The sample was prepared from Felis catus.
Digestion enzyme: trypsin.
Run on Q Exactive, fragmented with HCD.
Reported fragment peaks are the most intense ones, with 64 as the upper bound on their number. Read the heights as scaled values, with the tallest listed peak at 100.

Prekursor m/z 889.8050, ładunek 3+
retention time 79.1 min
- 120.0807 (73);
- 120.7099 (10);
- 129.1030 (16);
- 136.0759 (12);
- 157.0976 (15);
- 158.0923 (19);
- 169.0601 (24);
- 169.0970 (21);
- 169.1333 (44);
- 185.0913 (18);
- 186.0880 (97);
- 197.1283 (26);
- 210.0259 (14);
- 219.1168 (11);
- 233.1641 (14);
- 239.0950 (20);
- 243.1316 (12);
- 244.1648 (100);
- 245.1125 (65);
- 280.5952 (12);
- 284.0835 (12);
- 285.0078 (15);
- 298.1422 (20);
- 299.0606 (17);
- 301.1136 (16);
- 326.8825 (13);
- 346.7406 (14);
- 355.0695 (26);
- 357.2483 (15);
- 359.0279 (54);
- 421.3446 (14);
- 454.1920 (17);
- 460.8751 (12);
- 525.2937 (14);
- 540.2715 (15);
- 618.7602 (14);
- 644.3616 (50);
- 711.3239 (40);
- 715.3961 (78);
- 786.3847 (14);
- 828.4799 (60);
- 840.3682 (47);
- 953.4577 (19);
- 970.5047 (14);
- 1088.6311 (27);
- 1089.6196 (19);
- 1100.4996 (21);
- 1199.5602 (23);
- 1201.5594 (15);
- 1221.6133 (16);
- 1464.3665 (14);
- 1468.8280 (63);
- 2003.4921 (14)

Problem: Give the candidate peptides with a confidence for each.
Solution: NADPAELELM(ox)VPSPVFILAAESLPK [0.99]

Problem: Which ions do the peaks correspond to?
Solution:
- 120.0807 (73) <immonium F>;
- 120.7099 (10) <n/a>;
- 129.1030 (16) <y1-H2O>;
- 136.0759 (12) <n/a>;
- 157.0976 (15) <PS-CO internal>;
- 158.0923 (19) <a2>;
- 169.0601 (24) <b2-NH3>;
- 169.0970 (21) <PA internal>;
- 169.1333 (44) <VP-CO internal>;
- 185.0913 (18) <PS internal>;
- 186.0880 (97) <b2>;
- 197.1283 (26) <VP internal>;
- 210.0259 (14) <n/a>;
- 219.1168 (11) <n/a>;
- 233.1641 (14) <n/a>;
- 239.0950 (20) <n/a>;
- 243.1316 (12) <EL internal>;
- 244.1648 (100) <y2>;
- 245.1125 (65) <n/a>;
- 280.5952 (12) <n/a>;
- 284.0835 (12) <b3-NH3>;
- 285.0078 (15) <n/a>;
- 298.1422 (20) <n/a>;
- 299.0606 (17) <n/a>;
- 301.1136 (16) <b3>;
- 326.8825 (13) <n/a>;
- 346.7406 (14) <n/a>;
- 355.0695 (26) <n/a>;
- 357.2483 (15) <y3>;
- 359.0279 (54) <n/a>;
- 421.3446 (14) <n/a>;
- 454.1920 (17) <n/a>;
- 460.8751 (12) <n/a>;
- 525.2937 (14) <n/a>;
- 540.2715 (15) <n/a>;
- 618.7602 (14) <n/a>;
- 644.3616 (50) <y6>;
- 711.3239 (40) <b7>;
- 715.3961 (78) <y7>;
- 786.3847 (14) <n/a>;
- 828.4799 (60) <y8>;
- 840.3682 (47) <b8>;
- 953.4577 (19) <b9>;
- 970.5047 (14) <n/a>;
- 1088.6311 (27) <y10>;
- 1089.6196 (19) <n/a>;
- 1100.4996 (21) <b10>;
- 1199.5602 (23) <b11>;
- 1201.5594 (15) <n/a>;
- 1221.6133 (16) <n/a>;
- 1464.3665 (14) <n/a>;
- 1468.8280 (63) <y14>;
- 2003.4921 (14) <n/a>

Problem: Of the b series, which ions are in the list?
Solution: b2, b3, b7, b8, b9, b10 and b11.

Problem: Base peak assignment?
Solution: At m/z 244.1648 the ion is y2, which denotes the last 2 residues (PK), charge 1+.

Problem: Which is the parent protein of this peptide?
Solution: Collagen type VI alpha 3 chain (COL6A3, A0ABI7X184), residues 771 to 795.

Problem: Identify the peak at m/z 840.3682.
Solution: mz=840.3682; ion=b8; description=the first 8 residues (NADPAELE), charge 1+